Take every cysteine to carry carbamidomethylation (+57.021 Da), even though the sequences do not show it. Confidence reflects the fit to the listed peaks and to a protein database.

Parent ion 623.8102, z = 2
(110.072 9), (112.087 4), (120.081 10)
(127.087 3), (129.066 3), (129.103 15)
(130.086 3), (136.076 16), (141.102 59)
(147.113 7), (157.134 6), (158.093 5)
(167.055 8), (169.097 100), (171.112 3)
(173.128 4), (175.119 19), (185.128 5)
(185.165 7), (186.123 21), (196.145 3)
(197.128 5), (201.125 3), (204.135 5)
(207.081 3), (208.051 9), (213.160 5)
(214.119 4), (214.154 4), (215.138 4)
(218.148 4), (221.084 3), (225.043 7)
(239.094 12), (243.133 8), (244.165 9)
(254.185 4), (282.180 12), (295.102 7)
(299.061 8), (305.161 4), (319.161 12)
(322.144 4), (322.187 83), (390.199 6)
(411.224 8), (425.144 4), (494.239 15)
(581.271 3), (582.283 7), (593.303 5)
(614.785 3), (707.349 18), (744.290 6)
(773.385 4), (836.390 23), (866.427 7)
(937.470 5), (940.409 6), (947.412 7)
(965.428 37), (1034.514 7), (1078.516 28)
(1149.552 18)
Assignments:
112.087,imm R-NH3
120.081,imm F
141.102,a2
157.134,internal AI-CO
158.093,y1-NH3
169.097,b2
175.119,y1
185.128,internal AI
186.123,internal NV-CO
214.119,internal NV
215.138,internal IE-CO
243.133,internal IE
254.185,a3
282.180,b3
305.161,y2-NH3
322.187,y2
411.224,b4
494.239,y4
593.303,y5
707.349,y6
836.390,y7
947.412,y8-H2O
965.428,y8
1078.516,y9
1149.552,y10
ID: PAIEENVGDFR (confidence 0.99)
PTMs: none; Explained intensity: 67%; Neutral mass: 1245.606 Da; Residues whose order the peaks leave open: G8-D9

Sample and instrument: The sample was digested using trypsin. Fragmentation was carried out by HCD, with Q Exactive as the instrument.